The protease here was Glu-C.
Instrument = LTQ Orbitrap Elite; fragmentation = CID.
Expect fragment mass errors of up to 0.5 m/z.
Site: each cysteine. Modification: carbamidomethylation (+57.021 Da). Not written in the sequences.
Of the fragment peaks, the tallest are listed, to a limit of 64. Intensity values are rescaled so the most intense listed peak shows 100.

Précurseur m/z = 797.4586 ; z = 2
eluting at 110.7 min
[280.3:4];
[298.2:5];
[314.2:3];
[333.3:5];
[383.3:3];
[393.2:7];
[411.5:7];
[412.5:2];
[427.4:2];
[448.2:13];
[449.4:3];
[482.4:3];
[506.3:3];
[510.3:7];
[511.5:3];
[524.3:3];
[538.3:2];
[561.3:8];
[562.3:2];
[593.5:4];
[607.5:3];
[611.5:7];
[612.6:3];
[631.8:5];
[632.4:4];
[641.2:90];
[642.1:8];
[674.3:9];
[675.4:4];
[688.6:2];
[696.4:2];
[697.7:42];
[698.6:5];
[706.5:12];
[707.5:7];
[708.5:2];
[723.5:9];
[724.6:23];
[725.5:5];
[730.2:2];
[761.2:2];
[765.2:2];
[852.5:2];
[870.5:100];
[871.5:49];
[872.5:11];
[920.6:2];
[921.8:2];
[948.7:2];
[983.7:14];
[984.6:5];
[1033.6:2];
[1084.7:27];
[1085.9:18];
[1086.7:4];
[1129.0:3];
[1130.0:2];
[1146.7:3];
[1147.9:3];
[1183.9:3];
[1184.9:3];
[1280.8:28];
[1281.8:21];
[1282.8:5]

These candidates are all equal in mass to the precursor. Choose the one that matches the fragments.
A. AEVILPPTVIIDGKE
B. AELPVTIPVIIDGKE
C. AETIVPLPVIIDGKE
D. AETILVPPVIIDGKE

Selected: B, AELPVTIPVIIDGKE. The b and y ions that match come to 9 for A, 20 for B, 13 for C and 11 for D.

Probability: 99%
Assigned peaks: 314.2 = b3, 333.3 = y3, 383.3 = a4, 393.2 = b4-H2O, 411.5 = b4, 412.5 = b4 isotope, 448.2 = y4, 482.4 = a5, 510.3 = b5, 511.5 = b5 isotope, 561.3 = y5, 562.3 = y5 isotope, 593.5 = b6-H2O, 611.5 = b6, 612.6 = b6 isotope, 641.2 = y12++, 674.3 = y6, 675.4 = y6 isotope, 696.4 = a7, 697.7 = y13++, 706.5 = b7-H2O, 707.5 = b7-H2O isotope, 724.6 = b7, 725.5 = b7 isotope, 852.5 = y8-H2O, 870.5 = y8, 871.5 = y8 isotope, 920.6 = b9, 983.7 = y9, 984.6 = y9 isotope, 1033.6 = b10, 1084.7 = y10, 1085.9 = y10 isotope, 1146.7 = b11, 1147.9 = b11 isotope, 1183.9 = y11, 1184.9 = y11 isotope, 1280.8 = y12, 1281.8 = y12 isotope